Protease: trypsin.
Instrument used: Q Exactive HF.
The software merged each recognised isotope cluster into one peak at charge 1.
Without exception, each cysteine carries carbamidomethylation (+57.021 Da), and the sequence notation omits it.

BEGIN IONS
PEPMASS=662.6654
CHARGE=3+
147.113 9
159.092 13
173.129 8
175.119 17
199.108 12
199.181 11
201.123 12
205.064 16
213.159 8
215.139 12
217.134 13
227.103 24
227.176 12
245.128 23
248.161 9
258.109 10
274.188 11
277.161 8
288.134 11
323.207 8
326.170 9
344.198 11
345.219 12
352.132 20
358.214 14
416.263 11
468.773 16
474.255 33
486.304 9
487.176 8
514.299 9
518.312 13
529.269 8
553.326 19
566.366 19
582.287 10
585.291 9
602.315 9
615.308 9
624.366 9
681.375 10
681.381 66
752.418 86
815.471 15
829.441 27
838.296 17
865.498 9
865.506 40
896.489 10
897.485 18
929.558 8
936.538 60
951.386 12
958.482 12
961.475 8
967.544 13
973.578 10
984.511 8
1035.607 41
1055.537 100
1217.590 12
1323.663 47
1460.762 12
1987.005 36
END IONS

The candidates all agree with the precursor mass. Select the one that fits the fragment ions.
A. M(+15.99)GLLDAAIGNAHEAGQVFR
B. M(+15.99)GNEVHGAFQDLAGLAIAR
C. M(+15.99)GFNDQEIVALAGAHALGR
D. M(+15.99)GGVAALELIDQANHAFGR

Select C (M(+15.99)GFNDQEIVALAGAHALGR). Matched fragment ions of the b and y series: 2 for A, 3 for B, 17 for C and 2 for D.

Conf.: firm
Ion assignments: y1 175.119 | y3 345.219 | y4 416.263 | y5 553.326 | y5^2 277.161 | y6 624.366 | y7 681.381 | y8 752.418 | y9 865.498 | y10 936.538 | y10^2 468.773 | y11 1035.607 | y11^2 518.312 | b2 205.064 | b3 352.132 | b7 838.296 | b8 951.386 | b3-CH4SO 288.134 | internal NDQE 487.176